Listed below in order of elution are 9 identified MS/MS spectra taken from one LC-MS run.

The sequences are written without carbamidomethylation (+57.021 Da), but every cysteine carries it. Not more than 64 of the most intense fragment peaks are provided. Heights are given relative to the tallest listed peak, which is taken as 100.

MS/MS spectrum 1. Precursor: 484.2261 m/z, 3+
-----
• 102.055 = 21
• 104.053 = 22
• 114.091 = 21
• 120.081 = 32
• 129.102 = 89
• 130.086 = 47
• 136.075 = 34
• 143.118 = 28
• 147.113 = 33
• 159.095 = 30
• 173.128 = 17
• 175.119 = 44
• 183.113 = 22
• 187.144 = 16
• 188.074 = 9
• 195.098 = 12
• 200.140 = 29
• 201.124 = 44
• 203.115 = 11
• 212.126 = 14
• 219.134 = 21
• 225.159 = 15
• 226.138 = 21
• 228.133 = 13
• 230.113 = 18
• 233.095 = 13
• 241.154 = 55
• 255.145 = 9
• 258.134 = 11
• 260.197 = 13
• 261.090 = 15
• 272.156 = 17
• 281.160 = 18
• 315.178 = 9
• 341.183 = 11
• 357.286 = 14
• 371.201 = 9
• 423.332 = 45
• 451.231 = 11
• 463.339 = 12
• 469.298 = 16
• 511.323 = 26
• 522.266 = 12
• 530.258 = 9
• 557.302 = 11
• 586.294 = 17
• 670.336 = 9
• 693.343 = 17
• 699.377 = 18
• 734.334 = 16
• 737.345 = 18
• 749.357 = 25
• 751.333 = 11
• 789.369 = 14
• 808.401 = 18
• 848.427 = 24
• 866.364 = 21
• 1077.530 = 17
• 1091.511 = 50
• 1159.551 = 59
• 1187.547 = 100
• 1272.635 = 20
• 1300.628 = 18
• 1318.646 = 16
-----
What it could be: {"MEVPKDNDSPYR": "highly likely"}
Marked peaks: 102.055 imm. E; 104.053 imm. M; 136.075 imm. Y; 175.119 y1+; 233.095 a2+; 261.090 b2+; 522.266 y4+; 751.333 y6+; 866.364 y7+; 1091.511 y9+
Likely interfering peptide: IGTVTQVYTHNSK, 3+, precursor 483.26. Ions: 147.113 y1+; 586.294 y5+; 749.357 y6+; 848.427 y7+; 1077.530 y9+

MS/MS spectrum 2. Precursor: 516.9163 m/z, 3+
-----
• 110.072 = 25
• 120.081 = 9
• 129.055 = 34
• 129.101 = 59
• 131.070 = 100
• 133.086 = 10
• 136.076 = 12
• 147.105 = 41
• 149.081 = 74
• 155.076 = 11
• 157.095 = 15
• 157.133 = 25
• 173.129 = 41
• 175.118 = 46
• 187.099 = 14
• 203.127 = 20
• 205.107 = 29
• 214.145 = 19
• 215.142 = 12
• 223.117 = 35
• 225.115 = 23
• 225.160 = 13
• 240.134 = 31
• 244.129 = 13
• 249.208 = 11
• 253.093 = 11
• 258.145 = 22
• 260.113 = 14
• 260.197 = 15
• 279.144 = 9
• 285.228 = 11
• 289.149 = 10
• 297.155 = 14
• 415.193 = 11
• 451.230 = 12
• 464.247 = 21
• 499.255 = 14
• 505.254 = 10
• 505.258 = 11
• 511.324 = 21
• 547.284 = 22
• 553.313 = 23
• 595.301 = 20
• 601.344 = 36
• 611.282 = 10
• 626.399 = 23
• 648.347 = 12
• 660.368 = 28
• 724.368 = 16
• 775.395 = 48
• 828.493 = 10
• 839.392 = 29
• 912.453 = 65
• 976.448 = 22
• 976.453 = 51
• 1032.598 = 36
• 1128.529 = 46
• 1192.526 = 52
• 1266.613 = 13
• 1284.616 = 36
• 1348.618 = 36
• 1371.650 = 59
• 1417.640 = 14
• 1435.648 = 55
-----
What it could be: {"LSGVSEHDLM[Oxidation]STTR": "almost certain"}
Marked peaks: 110.072 imm. H; 173.129 a2+; 175.118 y1+; 240.134 b3-H2O+; 244.129 int. SGV; 258.145 b3+; 464.247 y4+; 547.284 y5-CH4SO+; 611.282 y5+; 660.368 y6-CH4SO+; 724.368 y6+; 775.395 y7-CH4SO+; 839.392 y7+; 912.453 y8-CH4SO+; 976.453 y8+; 1128.529 y10-CH4SO+; 1192.526 y10+; 1284.616 y12-CH4SO+; 1348.618 y12+; 1371.650 y13-CH4SO+; 1417.640 y13-H2O+; 1435.648 y13+

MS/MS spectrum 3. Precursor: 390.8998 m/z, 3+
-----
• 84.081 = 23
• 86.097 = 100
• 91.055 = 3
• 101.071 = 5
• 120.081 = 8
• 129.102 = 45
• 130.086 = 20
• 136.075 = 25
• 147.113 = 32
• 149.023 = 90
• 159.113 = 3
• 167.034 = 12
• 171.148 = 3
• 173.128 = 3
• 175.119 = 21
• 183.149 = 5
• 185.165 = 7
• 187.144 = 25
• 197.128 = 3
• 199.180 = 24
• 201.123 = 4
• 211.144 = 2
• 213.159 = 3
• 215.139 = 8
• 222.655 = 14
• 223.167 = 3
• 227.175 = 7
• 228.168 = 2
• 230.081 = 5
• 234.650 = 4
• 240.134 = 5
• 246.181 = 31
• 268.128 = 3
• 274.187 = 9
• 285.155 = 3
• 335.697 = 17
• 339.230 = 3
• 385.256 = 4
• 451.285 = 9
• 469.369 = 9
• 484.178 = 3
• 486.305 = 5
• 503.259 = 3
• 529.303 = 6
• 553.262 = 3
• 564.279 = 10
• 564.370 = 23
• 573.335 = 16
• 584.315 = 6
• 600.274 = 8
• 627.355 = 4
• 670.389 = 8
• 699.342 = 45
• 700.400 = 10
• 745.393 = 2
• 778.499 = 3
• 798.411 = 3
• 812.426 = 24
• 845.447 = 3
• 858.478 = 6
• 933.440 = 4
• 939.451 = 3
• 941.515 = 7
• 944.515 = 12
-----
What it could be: {"LLVVRNDDVK": "almost certain"}
Marked peaks: 84.081 imm. K-NH3; 86.097 imm. L/I; 129.102 y1-H2O+; 130.086 y1-NH3+; 147.113 y1+; 199.180 a2+; 227.175 b2+; 246.181 y2+; 339.230 b6-H2O++; 529.303 y9++; 845.447 y7+; 944.515 y8+

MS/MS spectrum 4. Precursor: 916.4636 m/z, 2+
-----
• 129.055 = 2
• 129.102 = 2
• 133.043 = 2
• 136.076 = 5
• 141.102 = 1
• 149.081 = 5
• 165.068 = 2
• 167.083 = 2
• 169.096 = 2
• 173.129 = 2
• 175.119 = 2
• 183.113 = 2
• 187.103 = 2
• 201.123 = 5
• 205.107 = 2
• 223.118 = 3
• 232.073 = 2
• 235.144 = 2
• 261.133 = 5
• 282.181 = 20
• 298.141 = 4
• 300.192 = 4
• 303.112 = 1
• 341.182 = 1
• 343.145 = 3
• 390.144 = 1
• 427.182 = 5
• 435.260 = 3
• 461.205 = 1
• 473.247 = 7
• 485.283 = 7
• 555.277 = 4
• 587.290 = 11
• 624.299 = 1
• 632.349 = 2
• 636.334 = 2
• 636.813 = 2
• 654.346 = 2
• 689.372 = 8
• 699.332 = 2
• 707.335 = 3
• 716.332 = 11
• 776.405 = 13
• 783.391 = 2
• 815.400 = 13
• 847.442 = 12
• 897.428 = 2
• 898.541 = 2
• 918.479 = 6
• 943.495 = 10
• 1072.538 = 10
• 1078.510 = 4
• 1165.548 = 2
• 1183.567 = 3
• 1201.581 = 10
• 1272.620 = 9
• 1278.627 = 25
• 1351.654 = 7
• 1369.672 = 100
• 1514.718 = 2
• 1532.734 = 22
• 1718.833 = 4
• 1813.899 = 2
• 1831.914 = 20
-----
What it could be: {"ISVYPAEEKVENPNSR": "almost certain"}
Marked peaks: 136.076 imm. Y; 141.102 int. PA-CO; 169.096 int. PA; 173.129 a2+; 175.119 y1+; 183.113 b2-H2O+; 201.123 b2+; 282.181 b3-H2O+; 298.141 int. PAE; 300.192 b3+; 427.182 int. PAEE; 461.205 int. YPAE; 473.247 y4+; 555.277 int. PAEEK; 587.290 y5+; 636.813 y11++; 654.346 int. PAEEKV; 716.332 y6+; 815.400 y7+; 943.495 y8+; 1072.538 y9+; 1183.567 y10-H2O+; 1201.581 y10+; 1272.620 y11+; 1351.654 y12-H2O+; 1369.672 y12+; 1514.718 y13-H2O+; 1532.734 y13+; 1718.833 y15+; 1831.914 prec+

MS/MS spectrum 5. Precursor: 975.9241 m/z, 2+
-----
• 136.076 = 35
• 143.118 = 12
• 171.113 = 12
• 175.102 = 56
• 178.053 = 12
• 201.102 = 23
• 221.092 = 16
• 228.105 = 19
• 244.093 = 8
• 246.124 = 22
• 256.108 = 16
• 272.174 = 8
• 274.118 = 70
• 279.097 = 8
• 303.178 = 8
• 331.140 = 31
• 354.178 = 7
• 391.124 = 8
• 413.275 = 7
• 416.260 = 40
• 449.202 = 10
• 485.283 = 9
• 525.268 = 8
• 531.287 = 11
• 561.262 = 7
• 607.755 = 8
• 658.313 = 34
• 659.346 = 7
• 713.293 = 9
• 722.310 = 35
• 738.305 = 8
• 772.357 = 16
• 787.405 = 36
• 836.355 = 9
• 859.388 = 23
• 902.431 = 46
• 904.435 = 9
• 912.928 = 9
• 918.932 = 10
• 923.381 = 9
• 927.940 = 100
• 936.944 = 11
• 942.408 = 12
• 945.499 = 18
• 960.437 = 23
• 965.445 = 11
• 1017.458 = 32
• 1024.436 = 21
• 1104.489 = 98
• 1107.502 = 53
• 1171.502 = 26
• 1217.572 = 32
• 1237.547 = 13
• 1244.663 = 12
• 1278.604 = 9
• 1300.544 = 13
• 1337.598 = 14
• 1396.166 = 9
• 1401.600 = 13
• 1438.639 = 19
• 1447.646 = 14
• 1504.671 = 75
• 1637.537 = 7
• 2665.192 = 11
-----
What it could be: {"YGLDTTEFTSNPSESM[Oxidation]R": "highly likely"}
Marked peaks: 136.076 imm. Y; 221.092 b2+; 449.202 b4+; 561.262 y5-CH4SO+; 658.313 y6-CH4SO+; 722.310 y6+; 772.357 y7-CH4SO+; 836.355 y7+; 859.388 y8-CH4SO+; 923.381 y8+; 960.437 y9-CH4SO+; 1024.436 y9+; 1107.502 y10-CH4SO+; 1171.502 y10+; 1300.544 y11+; 1337.598 y12-CH4SO+; 1401.600 y12+; 1438.639 y13-CH4SO+

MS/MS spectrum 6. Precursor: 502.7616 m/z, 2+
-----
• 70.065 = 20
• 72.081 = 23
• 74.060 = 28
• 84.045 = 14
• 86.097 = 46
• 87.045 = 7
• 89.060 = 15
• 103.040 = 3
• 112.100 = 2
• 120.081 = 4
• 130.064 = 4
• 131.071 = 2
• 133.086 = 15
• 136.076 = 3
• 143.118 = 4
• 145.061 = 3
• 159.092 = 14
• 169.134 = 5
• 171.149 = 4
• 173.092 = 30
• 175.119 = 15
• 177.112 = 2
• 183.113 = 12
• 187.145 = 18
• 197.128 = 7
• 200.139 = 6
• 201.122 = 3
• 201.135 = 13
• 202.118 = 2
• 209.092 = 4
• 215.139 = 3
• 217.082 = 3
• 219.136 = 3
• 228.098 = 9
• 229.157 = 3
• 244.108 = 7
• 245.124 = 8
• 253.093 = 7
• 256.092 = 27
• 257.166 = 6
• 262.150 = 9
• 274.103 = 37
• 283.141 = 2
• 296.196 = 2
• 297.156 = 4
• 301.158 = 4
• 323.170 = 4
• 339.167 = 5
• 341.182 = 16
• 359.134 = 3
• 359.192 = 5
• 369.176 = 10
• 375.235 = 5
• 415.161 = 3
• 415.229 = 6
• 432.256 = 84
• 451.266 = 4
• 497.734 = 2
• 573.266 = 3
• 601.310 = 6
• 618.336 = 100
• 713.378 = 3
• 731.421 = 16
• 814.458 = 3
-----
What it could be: {"GDTLWGLSR": "almost certain"}
Marked peaks: 74.060 imm. T; 86.097 imm. L/I; 145.061 a2+; 159.092 imm. W; 175.119 y1+; 183.113 int. LS-H2O; 187.145 int. TL-CO; 197.128 int. TL-H2O; 201.122 int. LS; 215.139 int. TL; 217.082 int. DT; 244.108 int. WG; 245.124 y2-NH3+; 256.092 b3-H2O+; 262.150 y2+; 274.103 b3+; 301.158 y5-NH3++; 369.176 b4-H2O+; 375.235 y3+; 415.229 y4-NH3+; 432.256 y4+; 573.266 b5+; 601.310 y5-NH3+; 618.336 y5+; 731.421 y6+; 814.458 y7-H2O+

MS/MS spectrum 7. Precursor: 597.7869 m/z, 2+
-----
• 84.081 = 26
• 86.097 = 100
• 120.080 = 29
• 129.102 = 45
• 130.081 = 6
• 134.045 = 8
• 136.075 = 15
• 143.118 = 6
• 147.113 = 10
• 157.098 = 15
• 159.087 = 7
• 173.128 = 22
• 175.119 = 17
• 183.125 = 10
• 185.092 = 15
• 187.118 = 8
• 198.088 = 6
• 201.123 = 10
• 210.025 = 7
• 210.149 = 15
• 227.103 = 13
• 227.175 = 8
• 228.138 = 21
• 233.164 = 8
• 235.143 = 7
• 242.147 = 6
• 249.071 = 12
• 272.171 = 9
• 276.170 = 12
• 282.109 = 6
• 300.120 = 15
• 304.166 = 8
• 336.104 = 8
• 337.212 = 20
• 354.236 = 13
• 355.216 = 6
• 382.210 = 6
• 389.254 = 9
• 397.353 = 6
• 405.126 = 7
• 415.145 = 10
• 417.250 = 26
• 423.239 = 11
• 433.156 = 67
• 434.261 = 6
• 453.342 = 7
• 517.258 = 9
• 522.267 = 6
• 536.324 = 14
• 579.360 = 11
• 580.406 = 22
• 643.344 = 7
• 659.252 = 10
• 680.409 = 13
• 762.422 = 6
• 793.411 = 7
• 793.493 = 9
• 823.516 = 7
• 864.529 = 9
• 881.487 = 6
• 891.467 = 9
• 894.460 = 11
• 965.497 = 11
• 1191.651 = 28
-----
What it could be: {"FKFLPEPSDD": "almost certain"}
Marked peaks: 84.081 imm. K-NH3; 86.097 imm. L/I; 120.080 imm. F; 134.045 y1+; 249.071 y2+; 276.170 b2+; 282.109 int. PSD-H2O; 300.120 int. PSD; 336.104 y3+; 389.254 int. KFL; 415.145 y4-H2O+; 423.239 b3+; 433.156 y4+; 522.267 b9-H2O++; 536.324 b4+; 659.252 y6+; 762.422 b6+
Likely interfering peptide: GGIATDLMTSVK, 2+, precursor 596.82. Ions: 147.113 y1+; 434.261 y4+; 793.411 y7+; 894.460 y8+; 965.497 y9+

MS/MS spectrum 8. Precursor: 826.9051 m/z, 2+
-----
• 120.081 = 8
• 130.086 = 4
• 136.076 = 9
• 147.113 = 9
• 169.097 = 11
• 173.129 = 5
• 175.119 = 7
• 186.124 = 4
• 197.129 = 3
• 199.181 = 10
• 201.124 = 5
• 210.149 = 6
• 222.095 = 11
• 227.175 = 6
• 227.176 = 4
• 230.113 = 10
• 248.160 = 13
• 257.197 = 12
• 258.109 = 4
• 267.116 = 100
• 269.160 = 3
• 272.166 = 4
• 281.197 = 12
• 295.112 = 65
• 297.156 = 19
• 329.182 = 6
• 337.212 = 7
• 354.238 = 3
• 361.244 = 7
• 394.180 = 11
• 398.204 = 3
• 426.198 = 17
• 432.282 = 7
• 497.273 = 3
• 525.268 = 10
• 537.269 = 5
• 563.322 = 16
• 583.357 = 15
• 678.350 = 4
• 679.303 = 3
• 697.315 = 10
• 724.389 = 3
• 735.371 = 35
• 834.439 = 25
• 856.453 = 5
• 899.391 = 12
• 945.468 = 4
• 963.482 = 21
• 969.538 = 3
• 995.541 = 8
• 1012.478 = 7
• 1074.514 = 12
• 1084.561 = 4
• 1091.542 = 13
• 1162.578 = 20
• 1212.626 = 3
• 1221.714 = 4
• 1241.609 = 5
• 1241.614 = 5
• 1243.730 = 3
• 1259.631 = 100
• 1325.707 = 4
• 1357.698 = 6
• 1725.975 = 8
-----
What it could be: {"MYVPAQEVGDMALTK": "almost certain"}
Marked peaks: 130.086 y1-NH3+; 136.076 imm. Y; 147.113 y1+; 169.097 int. PA; 197.129 int. VP; 248.160 y2+; 258.109 int. QE; 267.116 a2+; 295.112 b2+; 297.156 int. PAQ; 361.244 y3+; 394.180 b3+; 426.198 int. PAQE; 432.282 y4+; 525.268 int. PAQEV; 537.269 y10-H2O++; 563.322 y5+; 678.350 y6+; 735.371 y7+; 834.439 y8+; 945.468 y9-H2O+; 963.482 y9+; 1074.514 y10-NH3+; 1091.542 y10+; 1162.578 y11+; 1241.614 y12-H2O+; 1259.631 y12+
Likely interfering peptide: TQVLQDIASDPTLPR, 2+, precursor 827.44. Ions: 175.119 y1+; 230.113 b2+; 329.182 b3+; 583.357 y5+; 856.453 y8+; 969.538 y9+; 1084.561 y10+; 1212.626 y11+; 1325.707 y12+

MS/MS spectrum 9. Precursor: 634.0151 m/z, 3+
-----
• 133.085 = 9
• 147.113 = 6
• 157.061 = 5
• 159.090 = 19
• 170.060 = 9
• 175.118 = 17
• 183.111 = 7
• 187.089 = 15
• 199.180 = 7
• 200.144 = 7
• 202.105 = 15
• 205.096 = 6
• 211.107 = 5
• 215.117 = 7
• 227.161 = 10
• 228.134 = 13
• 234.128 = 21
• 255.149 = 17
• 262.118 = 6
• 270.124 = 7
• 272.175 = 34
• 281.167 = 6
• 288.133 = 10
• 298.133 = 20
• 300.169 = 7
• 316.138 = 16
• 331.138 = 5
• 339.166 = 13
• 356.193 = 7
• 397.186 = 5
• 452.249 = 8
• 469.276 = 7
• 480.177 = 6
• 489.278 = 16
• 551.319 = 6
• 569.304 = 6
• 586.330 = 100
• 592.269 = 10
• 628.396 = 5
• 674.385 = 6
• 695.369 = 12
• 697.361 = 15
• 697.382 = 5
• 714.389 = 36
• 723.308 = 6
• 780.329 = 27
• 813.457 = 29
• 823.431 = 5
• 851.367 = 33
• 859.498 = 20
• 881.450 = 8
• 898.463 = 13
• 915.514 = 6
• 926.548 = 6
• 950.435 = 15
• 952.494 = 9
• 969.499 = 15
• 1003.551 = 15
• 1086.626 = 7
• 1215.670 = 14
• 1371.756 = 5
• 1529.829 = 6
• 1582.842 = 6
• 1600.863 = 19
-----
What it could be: {"WIAGTGVENIGKNLVNSK": "highly likely"}
Marked peaks: 147.113 y1+; 159.090 imm. W; 272.175 a2+; 300.169 b2+; 674.385 y6+; 859.498 y8+; 1086.626 y10+; 1215.670 y11+; 1371.756 y13+; 1529.829 y15+; 1582.842 y16-H2O+; 1600.863 y16+

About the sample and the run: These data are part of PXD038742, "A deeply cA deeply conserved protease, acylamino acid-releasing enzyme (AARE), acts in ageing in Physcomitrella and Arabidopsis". Sample details: organism: Physcomitrella patens. The proteins were cleaved with trypsin. MS used: Q Exactive.